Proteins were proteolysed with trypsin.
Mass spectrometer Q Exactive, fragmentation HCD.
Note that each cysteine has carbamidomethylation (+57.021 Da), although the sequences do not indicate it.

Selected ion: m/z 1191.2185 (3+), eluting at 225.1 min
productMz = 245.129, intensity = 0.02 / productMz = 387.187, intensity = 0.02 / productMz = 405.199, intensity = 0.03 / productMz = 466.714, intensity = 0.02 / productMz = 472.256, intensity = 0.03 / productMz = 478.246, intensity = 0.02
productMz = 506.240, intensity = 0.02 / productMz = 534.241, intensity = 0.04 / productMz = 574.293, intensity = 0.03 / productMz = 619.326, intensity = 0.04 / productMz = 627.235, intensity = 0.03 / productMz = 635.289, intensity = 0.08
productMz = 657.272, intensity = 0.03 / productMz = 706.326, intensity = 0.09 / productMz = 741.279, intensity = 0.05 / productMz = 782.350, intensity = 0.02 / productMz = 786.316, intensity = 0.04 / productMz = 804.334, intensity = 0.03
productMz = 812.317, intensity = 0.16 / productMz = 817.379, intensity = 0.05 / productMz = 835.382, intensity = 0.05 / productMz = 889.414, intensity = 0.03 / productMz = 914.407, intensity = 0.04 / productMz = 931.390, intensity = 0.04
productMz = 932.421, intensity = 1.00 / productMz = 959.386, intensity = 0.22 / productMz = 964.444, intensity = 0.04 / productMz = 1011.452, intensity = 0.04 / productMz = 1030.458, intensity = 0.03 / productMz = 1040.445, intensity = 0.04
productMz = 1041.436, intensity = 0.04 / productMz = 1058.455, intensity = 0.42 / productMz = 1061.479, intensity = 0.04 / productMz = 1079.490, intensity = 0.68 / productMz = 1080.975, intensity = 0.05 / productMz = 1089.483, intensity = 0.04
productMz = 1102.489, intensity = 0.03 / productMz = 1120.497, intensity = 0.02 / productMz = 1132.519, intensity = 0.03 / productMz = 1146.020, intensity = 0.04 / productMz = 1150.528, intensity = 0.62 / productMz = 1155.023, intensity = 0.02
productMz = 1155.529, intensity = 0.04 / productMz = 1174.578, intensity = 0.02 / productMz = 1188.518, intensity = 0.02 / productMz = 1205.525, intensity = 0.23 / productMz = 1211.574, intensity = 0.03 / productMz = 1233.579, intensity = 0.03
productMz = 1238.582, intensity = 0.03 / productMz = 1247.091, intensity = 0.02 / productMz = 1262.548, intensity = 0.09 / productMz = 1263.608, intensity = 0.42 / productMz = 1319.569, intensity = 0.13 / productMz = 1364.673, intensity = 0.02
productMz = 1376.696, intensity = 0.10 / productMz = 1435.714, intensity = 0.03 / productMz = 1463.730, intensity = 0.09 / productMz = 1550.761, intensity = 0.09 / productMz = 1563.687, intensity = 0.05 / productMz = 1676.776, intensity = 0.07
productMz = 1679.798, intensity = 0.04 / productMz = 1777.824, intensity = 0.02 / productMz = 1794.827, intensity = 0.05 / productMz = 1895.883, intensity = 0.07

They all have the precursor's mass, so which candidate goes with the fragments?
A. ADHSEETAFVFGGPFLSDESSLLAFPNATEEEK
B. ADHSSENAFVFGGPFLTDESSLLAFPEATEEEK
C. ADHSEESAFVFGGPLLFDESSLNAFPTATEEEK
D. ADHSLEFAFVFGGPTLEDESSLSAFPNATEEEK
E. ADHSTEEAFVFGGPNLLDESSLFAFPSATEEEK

B, i.e. ADHSSENAFVFGGPFLTDESSLLAFPEATEEEK. Matching b and y ions: 4 for A, 32 for B, 4 for C, 4 for D and 5 for E.

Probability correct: 0.99
Peaks accounted for:
932.421,y8
1079.490,y9
1150.528,y10
1263.608,y11
1058.455,b10
1205.525,b11
959.386,b9
812.317,b8
1319.569,b13
1376.696,y12
1463.730,y13
1262.548,b12
1550.761,y14
706.326,y6
635.289,y5
1895.883,y17
1676.776,b16
741.279,b7
1563.687,b15
1794.827,y16
534.241,y4
914.407,y8-H2O
1089.483,b21-H2O^2
1146.020,b22-H2O^2
1155.529,b22^2 isotope
1011.452,b19^2
1061.479,y9-H2O
1679.798,y15
1041.436,b10-NH3
931.390,a9
1040.445,b10-H2O
1030.458,a10
657.272,int(PEATEE)
1211.574,b23^2
627.235,b6
1238.582,b24-NH3^2
1132.519,y10-H2O
405.199,y3
889.414,b17^2
1777.824,b17
1247.091,b24^2
466.714,y8^2
782.350,b15^2
245.129,int(PF)
1155.023,b22^2
387.187,y3-H2O